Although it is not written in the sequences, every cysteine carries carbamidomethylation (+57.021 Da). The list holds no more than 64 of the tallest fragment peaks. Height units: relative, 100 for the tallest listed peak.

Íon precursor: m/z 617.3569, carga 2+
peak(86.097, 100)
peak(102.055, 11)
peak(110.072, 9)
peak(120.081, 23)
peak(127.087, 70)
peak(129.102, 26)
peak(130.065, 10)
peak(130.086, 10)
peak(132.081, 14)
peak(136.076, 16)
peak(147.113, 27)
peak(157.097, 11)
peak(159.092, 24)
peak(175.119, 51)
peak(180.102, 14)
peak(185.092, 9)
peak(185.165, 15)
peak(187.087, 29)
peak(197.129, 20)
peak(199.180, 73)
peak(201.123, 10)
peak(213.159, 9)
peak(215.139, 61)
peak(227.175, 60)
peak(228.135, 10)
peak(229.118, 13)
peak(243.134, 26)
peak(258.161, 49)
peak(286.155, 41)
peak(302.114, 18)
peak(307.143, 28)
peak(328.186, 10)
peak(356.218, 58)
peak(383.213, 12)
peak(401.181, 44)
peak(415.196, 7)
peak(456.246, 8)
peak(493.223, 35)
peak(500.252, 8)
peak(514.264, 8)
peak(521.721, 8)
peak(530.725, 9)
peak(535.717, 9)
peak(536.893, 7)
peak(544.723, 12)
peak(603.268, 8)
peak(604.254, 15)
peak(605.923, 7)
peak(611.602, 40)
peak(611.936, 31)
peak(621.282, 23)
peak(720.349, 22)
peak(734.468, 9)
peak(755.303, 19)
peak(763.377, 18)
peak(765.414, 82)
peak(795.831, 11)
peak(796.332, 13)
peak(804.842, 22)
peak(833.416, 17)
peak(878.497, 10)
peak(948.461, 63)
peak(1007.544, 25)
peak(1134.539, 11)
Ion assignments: y(1) +K 147.113; y(7) 765.414; y(7)^2 383.213; y(8) +I 878.497; y(9) +E 1007.544; b(2) +LL 227.175; b(3) +E 356.218; y(1)-18 129.102; y(1)-17 130.086; a(2) 199.180; immonium L/I 86.097; immonium E 102.055; immonium F 120.081
Proposed sequence: LLEIPFSSVTK
Confidence: probable, 90%
Other possibilities: none found
Theoretical neutral mass: 1232.7016 Da
Bond coverage: 4 of 10
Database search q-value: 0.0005
Observed mass: 1232.699 Da
Likely also present: VWDLVQWCK, charge 2, m/z 617.31; its peaks: b(2) 286.155; y(2) 307.143; b(3) 401.181; y(3) 493.223; b(4) 514.264; y(4) 621.282; y(5) 720.349; y(7) 948.461; y(8) 1134.539

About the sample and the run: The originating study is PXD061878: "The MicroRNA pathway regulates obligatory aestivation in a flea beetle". Sample from Psylliodes chrysocephalus. Experimental condition: material: whole body, adult females (pool of 4). Digestion enzyme: trypsin. How were the spectra acquired? On Q Exactive, using HCD.